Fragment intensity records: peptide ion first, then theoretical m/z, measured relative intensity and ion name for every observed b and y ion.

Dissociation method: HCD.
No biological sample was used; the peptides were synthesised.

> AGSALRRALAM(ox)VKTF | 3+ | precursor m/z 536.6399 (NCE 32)
129.07 2 b2
166.09 38 y1
216.10 1 b3
267.13 43 y2
356.71 3 b7++
395.23 3 y3
448.77 1 b9++
484.29 7 b10++
494.30 2 y4
557.81 22 b11++
607.35 25 b12++
671.39 100 b13++
712.37 1 y6
721.92 6 b14++

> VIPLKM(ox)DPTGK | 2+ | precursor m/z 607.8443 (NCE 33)
147.11 3 y1
204.13 5 y2
213.16 9 b2
305.18 2 y3
396.70 3 y7++
402.23 26 y4
453.24 4 y8++
501.77 100 y9++
517.26 2 y5
558.31 3 y10++
664.30 5 y6
792.39 10 y7
813.45 1 b7
905.48 4 y8
1002.53 27 y9

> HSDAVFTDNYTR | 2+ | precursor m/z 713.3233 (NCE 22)
175.12 6 y1
225.10 87 b2
276.17 3 y2
340.13 26 b3
411.16 33 b4
510.23 96 b5
553.27 48 y4
644.79 6 y11++
657.30 25 b6
668.30 11 y5
758.35 7 b7
769.35 30 y6
873.37 28 b8
916.42 100 y7
1015.48 33 y8
1086.52 32 y9
1150.48 4 b10
1201.55 76 y10
1288.58 67 y11

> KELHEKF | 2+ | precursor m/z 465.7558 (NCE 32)
166.09 100 y1
258.14 27 b2
294.18 52 y2
371.23 27 b3
383.22 21 b6++
423.22 42 y3
508.29 52 b4
560.28 73 y4
673.37 64 y5
765.43 45 b6

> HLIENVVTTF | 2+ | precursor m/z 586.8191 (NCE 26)
166.09 100 y1
251.15 8 b2
267.13 54 y2
304.16 1 b5++
353.70 13 b6++
364.23 4 b3
368.18 19 y3
403.23 15 b7++
453.76 19 b8++
467.25 2 y4
493.28 3 b4
607.32 18 b5
706.39 70 b6
805.46 70 b7
906.50 31 b8

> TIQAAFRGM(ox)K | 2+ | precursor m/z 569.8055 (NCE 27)
147.11 11 y1
215.14 35 b2
343.20 21 b3
351.17 1 y3
398.71 3 y7++
414.23 8 b4
462.74 100 y8++
507.27 3 y4
519.28 11 y9++
654.34 15 y5
725.38 24 y6
796.41 55 y7
924.47 76 y8
992.50 3 b9

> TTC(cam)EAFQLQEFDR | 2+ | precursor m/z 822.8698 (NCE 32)
175.12 38 y1
203.10 21 b2
290.15 14 y2
363.13 9 b3
437.21 30 y3
492.18 14 b4
563.21 10 b5
566.26 37 y4
694.32 54 y5
710.28 3 b6
721.82 2 y11++
772.35 3 y12++
807.40 76 y6
838.34 2 b7
935.46 70 y7
951.42 2 b8
1082.53 100 y8
1153.56 77 y9
1282.61 37 y10
1442.64 28 y11
1543.68 1 y12

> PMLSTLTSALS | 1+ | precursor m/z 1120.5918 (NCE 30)
219.13 2 y2
229.10 82 b2
342.18 100 b3
429.22 55 b4
478.25 2 y5
530.26 39 b5
591.33 2 y6
643.35 35 b6
744.40 19 b7
779.41 2 y8
831.43 11 b8
902.47 17 b9
1015.55 7 b10

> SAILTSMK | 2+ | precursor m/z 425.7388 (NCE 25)
147.11 4 y1
159.08 40 b2
272.16 20 b3
278.15 5 y2
346.70 23 y6++
365.19 9 y3
385.24 3 b4
466.23 46 y4
579.32 98 y5
692.40 100 y6
763.44 8 y7

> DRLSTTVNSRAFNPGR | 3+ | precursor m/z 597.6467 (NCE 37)
175.12 37 y1
232.14 1 y2
272.14 10 b2
329.19 20 y3
385.22 1 b3
443.24 11 y4
444.23 3 b8++
452.74 5 y8++
472.25 3 b4
509.76 3 y9++
559.30 100 y10++
565.80 11 b10++
573.30 6 b5
590.30 19 y5
601.32 2 b11++
609.82 11 y11++
660.34 18 y12++
661.34 32 y6
674.35 25 b6
674.85 14 b12++
703.86 44 y13++
731.87 39 b13++
760.40 37 y14++
773.42 11 b7
780.40 1 b14++
808.91 13 b15++
817.44 2 y7
887.46 13 b8

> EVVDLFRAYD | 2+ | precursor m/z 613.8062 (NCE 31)
134.04 3 y1
229.12 37 b2
297.11 3 y2
328.19 4 b3
524.25 13 y4
671.31 48 y5
784.40 54 y6
899.43 100 y7
930.50 7 b8
998.49 82 y8
1097.56 4 y9

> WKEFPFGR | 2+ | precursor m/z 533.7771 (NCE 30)
175.12 4 y1
232.14 1 y2
315.18 11 b2
379.21 2 y3
440.74 23 y7++
444.22 13 b3
476.26 34 y4
591.29 3 b4
623.33 40 y5
752.37 100 y6
880.47 13 y7